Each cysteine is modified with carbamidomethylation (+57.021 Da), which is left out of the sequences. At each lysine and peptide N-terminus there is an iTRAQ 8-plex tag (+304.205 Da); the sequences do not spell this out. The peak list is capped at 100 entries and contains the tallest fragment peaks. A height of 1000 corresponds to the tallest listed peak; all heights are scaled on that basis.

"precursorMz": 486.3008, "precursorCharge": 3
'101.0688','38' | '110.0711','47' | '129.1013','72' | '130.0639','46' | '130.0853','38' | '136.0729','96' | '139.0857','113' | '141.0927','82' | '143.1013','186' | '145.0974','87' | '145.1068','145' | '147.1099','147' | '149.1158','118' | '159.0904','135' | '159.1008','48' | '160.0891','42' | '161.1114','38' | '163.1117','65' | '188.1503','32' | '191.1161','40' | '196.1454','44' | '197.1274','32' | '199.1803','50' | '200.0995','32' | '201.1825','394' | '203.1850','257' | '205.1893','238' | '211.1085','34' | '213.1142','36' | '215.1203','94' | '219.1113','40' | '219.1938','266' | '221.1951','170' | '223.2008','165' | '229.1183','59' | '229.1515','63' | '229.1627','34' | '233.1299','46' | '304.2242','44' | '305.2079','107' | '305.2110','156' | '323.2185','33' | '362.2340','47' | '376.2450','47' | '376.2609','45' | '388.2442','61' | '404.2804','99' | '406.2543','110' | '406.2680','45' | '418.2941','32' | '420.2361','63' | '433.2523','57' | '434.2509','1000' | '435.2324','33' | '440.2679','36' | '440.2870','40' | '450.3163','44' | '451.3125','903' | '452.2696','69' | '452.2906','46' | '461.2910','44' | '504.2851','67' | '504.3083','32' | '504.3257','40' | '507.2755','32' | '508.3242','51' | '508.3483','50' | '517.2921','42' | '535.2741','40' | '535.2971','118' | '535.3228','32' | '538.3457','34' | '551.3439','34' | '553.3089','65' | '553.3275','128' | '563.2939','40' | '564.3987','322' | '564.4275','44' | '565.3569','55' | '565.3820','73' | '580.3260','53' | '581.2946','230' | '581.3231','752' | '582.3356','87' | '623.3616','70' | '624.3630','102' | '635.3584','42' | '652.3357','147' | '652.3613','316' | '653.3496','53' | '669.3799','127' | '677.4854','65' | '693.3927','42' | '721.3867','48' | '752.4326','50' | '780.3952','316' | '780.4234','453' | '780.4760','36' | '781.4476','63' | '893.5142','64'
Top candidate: EFAQIIK (confidence 0.80) / EFAQLIK (confidence 0.15)
The sequence fits with Ile and with Leu.
Precursor neutral mass: 1455.881 Da
Interpreted peaks under the best match:
451.3125: y1
564.3987: y2
677.4854: y3
434.2509: b1
581.3231: b2
652.3613: b3
780.4234: b4
893.5142: b5
406.2543: a1
553.3275: a2
624.3630: a3
305.2110: intact tag

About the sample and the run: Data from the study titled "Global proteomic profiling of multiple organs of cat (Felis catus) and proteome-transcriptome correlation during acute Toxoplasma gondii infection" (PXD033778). The sample was prepared from Felis catus. Conditions of this sample: time: 7 days post-infection. Enzyme used for proteolysis: trypsin. Spectra from TripleTOF 5600.